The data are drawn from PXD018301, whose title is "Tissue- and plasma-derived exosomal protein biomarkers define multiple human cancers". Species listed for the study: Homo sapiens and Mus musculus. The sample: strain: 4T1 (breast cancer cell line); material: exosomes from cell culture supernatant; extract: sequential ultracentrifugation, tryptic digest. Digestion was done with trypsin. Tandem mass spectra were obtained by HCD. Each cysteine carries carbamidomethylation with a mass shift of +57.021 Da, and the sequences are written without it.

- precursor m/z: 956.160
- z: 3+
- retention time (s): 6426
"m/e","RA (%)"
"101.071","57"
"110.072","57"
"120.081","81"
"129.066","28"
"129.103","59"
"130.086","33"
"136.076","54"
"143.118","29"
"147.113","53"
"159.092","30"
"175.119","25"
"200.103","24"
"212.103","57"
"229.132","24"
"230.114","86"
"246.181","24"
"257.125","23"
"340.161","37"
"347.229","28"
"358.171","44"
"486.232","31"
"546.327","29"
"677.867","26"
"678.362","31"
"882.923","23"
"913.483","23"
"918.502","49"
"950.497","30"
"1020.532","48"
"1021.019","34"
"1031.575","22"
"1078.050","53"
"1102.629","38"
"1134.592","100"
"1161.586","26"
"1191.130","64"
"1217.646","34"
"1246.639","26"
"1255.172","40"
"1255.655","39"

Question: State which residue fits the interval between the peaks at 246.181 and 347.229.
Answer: Between the peaks lies a gap of 101.048, matching threonine (T), for which the residue mass is 101.048.

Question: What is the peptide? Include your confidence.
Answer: GATQQILDEAERSLHDALCVLAQTVK
Confidence: confident, 99%

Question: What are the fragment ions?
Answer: 101.071: a2, 110.072: Imm-H, 129.066: b2, 129.103: y1-18, 130.086: y1-17, 147.113: y1, 200.103: internal AQ, 212.103: b3-18, 229.132: internal QQ-28, 230.114: b3, 246.181: y2, 257.125: internal QQ, 340.161: b4-18, 347.229: y3, 358.171: b4, 486.232: b5, 546.327: y5, 677.867: y12^2+, 882.923: b16^2+, 913.483: y24^3+, 918.502: y8, 950.497: precursor-17^3+, 1020.532: y18^2+, 1031.575: y9, 1078.050: y19^2+, 1102.629: y10, 1134.592: y20^2+, 1191.130: y21^2+, 1217.646: y11, 1246.639: y22-17^2+, 1255.172: y22^2+